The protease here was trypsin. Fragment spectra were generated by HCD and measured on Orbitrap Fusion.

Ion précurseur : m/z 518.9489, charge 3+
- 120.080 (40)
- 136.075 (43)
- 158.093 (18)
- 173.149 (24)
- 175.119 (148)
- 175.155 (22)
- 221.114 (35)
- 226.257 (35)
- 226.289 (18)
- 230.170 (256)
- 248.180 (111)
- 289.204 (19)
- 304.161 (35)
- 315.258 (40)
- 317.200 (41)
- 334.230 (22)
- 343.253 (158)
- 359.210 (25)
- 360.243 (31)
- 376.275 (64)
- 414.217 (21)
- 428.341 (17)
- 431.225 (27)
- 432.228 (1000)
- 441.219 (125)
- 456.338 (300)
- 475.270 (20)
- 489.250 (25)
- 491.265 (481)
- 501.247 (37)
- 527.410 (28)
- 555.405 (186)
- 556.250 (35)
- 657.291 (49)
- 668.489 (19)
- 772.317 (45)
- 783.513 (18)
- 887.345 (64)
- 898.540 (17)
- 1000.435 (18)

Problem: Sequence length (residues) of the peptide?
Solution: Number of residues: 11.

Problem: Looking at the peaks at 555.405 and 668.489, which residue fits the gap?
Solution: The difference is 113.084, which corresponds to leucine or isoleucine (L/I), residue mass 113.084.

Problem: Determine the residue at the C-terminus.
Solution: R = arginine.

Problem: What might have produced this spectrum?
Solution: [TMT6plex]-ILVLDDTN[Deamidated]HER
How sure: 99%

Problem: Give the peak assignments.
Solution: 158.093 is y(1)-NH3 | 175.119 is y(1) | 221.114 is y(3)^2 | 230.170 is intact tag | 304.161 is y(2) | 315.258 is a(1) | 343.253 is b(1) | 428.341 is a(2) | 441.219 is y(3) | 456.338 is b(2) | 527.410 is a(3) | 555.405 is b(3) | 556.250 is y(4) | 657.291 is y(5) | 668.489 is b(4) | 772.317 is y(6) | 783.513 is b(5) | 887.345 is y(7) | 898.540 is b(6) | 1000.435 is y(8)